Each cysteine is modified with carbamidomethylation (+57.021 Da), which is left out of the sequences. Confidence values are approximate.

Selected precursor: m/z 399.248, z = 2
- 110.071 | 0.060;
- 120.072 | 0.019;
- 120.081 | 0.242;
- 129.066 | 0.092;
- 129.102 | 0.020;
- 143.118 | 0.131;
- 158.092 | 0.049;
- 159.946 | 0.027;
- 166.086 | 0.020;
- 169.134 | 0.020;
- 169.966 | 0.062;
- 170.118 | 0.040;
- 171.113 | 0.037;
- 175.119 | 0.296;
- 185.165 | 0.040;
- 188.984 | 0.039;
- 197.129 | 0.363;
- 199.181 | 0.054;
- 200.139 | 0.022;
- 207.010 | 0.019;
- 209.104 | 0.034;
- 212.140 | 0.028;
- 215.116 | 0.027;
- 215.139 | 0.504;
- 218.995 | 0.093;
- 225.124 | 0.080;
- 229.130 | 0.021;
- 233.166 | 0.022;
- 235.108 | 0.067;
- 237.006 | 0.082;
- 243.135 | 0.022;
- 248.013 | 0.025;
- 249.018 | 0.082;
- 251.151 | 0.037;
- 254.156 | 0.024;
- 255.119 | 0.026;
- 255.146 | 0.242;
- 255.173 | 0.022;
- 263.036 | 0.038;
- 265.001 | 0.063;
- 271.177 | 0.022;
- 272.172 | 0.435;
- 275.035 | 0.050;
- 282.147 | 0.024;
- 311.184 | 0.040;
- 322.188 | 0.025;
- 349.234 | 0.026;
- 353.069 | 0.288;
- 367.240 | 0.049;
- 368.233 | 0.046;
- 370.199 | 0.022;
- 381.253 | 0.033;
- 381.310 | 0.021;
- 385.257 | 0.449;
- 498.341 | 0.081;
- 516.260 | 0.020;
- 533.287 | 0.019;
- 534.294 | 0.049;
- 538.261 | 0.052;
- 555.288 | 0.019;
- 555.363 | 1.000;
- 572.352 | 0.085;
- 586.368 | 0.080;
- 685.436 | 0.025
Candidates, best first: {"EIGLLPR": "medium, 75%", "EIGILPR": "very low, 20%"}
Peak identities, assuming the first: {"555.363": "y5", "215.139": "a2", "385.257": "y3", "272.172": "y2", "175.119": "y1", "255.146": "y2-NH3", "143.118": "internal IG-CO", "498.341": "y4", "225.124": "b2-H2O", "158.092": "y1-NH3", "368.233": "y3-NH3", "171.113": "internal IG", "381.253": "internal GLLP", "282.147": "b3-H2O", "243.135": "b2"}

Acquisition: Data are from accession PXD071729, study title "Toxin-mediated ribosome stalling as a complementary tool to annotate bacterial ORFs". Biological source: Mycobacterium tuberculosis H37Rv. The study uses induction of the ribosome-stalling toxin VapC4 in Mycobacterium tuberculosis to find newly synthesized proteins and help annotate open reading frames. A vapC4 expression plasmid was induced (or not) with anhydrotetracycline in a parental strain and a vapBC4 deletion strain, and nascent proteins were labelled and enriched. Protease for the digest: trypsin. What were the spectra measured on? Orbitrap Eclipse.